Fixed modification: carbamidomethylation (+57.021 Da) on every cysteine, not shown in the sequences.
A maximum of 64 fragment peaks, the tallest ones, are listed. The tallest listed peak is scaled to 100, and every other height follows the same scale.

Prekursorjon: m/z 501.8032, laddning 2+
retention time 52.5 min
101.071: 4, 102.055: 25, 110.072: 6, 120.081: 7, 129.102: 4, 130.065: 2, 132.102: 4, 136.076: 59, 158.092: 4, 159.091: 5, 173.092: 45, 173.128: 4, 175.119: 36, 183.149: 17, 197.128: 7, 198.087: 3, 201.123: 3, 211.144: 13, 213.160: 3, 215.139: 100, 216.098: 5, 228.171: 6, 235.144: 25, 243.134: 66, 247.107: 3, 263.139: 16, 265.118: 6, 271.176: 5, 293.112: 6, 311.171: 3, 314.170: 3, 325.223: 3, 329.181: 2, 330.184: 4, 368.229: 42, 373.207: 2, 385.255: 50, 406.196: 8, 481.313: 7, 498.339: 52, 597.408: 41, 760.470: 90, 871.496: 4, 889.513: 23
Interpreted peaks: 175.119 -> y1 +R; 385.255 -> y3 +PI; 498.339 -> y4 +L; 597.408 -> y5 +V; 760.470 -> y6 +Y; 889.513 -> y7 +E; 243.134 -> b2 +LE; 406.196 -> b3 +Y; 158.092 -> y1-NH3; 271.176 -> y2-NH3; 368.229 -> y3-NH3; 481.313 -> y4-NH3; 871.496 -> y7-H2O; 215.139 -> a2; 183.149 -> internal LP-CO; 211.144 -> internal LP; 213.160 -> internal VL; 235.144 -> internal YV-CO; 263.139 -> internal YV; 265.118 -> internal EY-CO; 293.112 -> internal EY; 102.055 -> imm. E; 136.076 -> imm. Y
Proposed peptides:
  LEYVLPIR, very high
Elemental formula: C48H79N11O12; Precursor error: +0.9 ppm; Matched intensity: 85%; Bond coverage: 6 of 7; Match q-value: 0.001; Protein match: Carboxysome shell protein CcmK2 (ccmK2, Q03511); Location: 85-92; Protein's organism: Synechococcus elongatus; Precursor neutral mass: 1001.592 Da; Termini: one end was not made by the enzyme; Residues whose order the peaks leave open: P6-I7

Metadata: Sample species: Synechococcus elongatus PCC 7942 = FACHB-805. Recorded for this sample: strain: PCC 7942; material: isolated thylakoid membranes; genotype: wild type; medium: BG11; treatment: growth light (40 µmol photons m-2 s-1); time: 14 days. Peptides were generated by digestion with trypsin. The measurements were made on Q Exactive.